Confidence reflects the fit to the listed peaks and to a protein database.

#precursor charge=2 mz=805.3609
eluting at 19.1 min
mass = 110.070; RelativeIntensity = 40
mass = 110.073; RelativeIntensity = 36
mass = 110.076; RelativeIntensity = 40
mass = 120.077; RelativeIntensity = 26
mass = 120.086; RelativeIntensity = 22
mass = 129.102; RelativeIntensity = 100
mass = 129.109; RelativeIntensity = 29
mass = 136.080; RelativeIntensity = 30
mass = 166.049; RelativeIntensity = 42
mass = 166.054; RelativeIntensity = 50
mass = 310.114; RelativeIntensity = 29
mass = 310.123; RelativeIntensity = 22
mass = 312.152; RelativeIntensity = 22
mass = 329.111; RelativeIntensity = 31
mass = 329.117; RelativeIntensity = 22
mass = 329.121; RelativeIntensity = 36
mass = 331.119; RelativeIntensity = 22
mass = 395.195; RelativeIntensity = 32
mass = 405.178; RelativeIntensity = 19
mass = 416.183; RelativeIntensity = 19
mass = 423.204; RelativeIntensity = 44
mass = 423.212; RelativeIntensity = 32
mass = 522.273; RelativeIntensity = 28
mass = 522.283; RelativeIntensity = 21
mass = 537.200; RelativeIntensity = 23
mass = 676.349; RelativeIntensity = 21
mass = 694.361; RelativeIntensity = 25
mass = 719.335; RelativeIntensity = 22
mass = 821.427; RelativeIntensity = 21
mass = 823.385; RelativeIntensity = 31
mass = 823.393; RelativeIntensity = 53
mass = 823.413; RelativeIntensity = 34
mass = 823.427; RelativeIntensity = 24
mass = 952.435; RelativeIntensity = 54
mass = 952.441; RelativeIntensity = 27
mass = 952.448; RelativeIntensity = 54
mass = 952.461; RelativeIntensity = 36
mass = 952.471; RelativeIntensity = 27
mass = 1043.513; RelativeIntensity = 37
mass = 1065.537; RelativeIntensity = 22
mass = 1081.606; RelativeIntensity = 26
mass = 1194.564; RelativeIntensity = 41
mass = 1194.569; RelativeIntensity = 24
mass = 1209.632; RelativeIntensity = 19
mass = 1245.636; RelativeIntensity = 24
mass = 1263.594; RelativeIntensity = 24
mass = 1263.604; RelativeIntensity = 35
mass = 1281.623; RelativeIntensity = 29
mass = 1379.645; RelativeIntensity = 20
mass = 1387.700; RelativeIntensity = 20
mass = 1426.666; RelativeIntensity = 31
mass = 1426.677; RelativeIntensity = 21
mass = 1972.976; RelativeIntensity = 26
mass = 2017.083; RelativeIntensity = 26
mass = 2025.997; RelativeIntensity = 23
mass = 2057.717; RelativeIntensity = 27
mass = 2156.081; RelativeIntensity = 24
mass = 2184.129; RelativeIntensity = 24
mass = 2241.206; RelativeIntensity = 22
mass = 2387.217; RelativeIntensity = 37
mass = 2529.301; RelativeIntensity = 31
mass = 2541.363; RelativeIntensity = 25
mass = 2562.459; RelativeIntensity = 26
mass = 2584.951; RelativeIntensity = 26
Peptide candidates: {"HDGIVTAEELESYM(ox)": "99%"}
Precursor mass error: +5.9 ppm; Intensity explained: 28%; Backbone bonds with an ion: 10 of 13; Protein match: 45 kDa calcium-binding protein (SDF4, Q9BRK5); Measured neutral mass: 1608.707 Da
Peak identities: 110.070: imm(H), 166.054: y(1), 310.114: b(3), 329.117: y(2), 405.178: b(4)-H2O, 423.204: b(4), 522.273: b(5), 676.349: b(7)-H2O, 694.361: b(7), 823.393: b(8), 952.435: b(9), 1065.537: b(10), 1194.564: b(11), 1263.594: b(12)-H2O, 1281.623: b(12), 1426.666: b(13)-H2O

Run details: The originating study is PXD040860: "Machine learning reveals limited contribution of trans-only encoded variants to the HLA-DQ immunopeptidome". The sample was taken from Homo sapiens. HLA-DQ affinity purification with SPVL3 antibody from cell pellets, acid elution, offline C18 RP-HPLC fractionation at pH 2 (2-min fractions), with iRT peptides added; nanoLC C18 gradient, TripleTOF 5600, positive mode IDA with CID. Experimental condition: run type: fraction series; strain: IHW09060; material: HLA-homozygous B lymphoblastoid cells; medium: RPMI with 15% fetal bovine serum and sodium pyruvate; extract: HLA-DQ-bound peptides (SPVL3 antibody affinity eluate); fraction: RP-HPLC fraction 24. Digestion protocol: none (no protease). The data come from TripleTOF 5600.